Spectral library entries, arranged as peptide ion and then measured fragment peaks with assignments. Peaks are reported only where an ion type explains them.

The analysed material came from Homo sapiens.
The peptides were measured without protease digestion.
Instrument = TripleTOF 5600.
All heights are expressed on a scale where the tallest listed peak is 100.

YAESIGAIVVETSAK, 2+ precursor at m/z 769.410
136.076, 45 Imm-Y
207.108, 37 a2
235.110, 37 b2
401.201, 16 int. AESI
406.222, 30 y4
433.185, 29 b4-H2O
621.311, 14 b6
634.336, 24 y6
733.417, 39 y7
846.510, 22 y8
917.522, 15 y9
956.542, 31 y10-H2O
974.566, 100 y10
1087.638, 24 y11
1174.682, 28 y12
Probability correct: 99%

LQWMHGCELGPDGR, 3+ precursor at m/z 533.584
110.074, 34 Imm-H
232.140, 77 y2
242.143, 16 b2
444.224, 46 y4
455.188, 17 int. WMH
484.207, 26 y5-NH3
501.243, 98 y5
520.732, 23 y10++
578.266, 24 b10++
679.291, 78 y12++
743.345, 22 y7
903.401, 100 y9
985.413, 64 b8
1040.452, 41 y10
1171.519, 46 y11
1467.609, 46 y13-H2O
Probability correct: 99%

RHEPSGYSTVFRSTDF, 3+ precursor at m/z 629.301
110.070, 49 Imm-H
120.078, 25 Imm-F
136.076, 100 Imm-Y
294.160, 16 b2
423.211, 26 b3
607.287, 16 b5
625.279, 21 y5
664.316, 20 b6
772.362, 17 y6
803.381, 13 b14++
827.353, 13 b7
871.426, 19 y7
896.409, 29 b8-H2O
972.467, 13 y8
997.458, 21 b9-H2O
1059.486, 13 y9
1486.642, 20 b13-H2O
1720.832, 15 b15
Probability correct: 99%